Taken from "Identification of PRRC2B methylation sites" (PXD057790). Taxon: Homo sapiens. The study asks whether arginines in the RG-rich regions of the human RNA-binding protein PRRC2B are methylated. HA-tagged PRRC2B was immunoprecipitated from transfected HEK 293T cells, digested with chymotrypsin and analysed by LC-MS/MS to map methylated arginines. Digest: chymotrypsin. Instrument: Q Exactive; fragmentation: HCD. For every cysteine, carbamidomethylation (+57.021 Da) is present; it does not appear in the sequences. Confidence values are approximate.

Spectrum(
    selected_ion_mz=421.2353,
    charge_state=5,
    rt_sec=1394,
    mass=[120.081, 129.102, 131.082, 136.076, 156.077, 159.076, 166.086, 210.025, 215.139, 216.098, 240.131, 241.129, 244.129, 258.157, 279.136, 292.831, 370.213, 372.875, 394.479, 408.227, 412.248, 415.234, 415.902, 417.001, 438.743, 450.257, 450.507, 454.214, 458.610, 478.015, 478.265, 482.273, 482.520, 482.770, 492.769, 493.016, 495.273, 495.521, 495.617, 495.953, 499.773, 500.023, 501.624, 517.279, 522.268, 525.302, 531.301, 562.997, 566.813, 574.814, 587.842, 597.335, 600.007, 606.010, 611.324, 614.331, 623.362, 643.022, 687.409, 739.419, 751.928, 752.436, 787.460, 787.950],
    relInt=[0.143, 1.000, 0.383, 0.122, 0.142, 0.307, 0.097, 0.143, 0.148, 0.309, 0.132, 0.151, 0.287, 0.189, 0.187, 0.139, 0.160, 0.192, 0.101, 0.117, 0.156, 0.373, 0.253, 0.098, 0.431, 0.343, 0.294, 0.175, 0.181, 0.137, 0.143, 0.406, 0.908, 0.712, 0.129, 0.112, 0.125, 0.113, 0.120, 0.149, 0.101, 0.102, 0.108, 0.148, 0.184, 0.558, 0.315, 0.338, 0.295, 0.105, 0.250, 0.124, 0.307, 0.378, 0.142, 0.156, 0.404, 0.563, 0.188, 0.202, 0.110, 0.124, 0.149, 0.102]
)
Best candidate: ASQELAEKALGKHKERIGH (almost certain)
Mods: none | Molecular formula: C90H152N30O28 | Monoisotopic mass: 2101.1392 Da | Matched intensity: 31% | Bonds covered: 13 of 18 | Protein match: Heterogeneous nuclear ribonucleoprotein F (HNRNPF, P52597) | Residues: 160-178 | Neutral mass: 2101.140 Da | Order not fixed by the main ion series: A1-S2, G11-K12, E15-G18
Assigned peaks: 131.082: a2 | 156.077: y1 | 159.076: b2 | 292.831: y7^3 | 370.213: y6^2 | 438.743: y7^2 | 458.610: y12^3 | 501.624: y13^3 | 525.302: y14^3 | 531.301: y9^2 | 562.997: y15^3 | 587.842: y10^2 | 606.010: y16^3 | 611.324: y5 | 623.362: y11^2 | 687.409: y12^2 | 739.419: y6 | 751.928: y13^2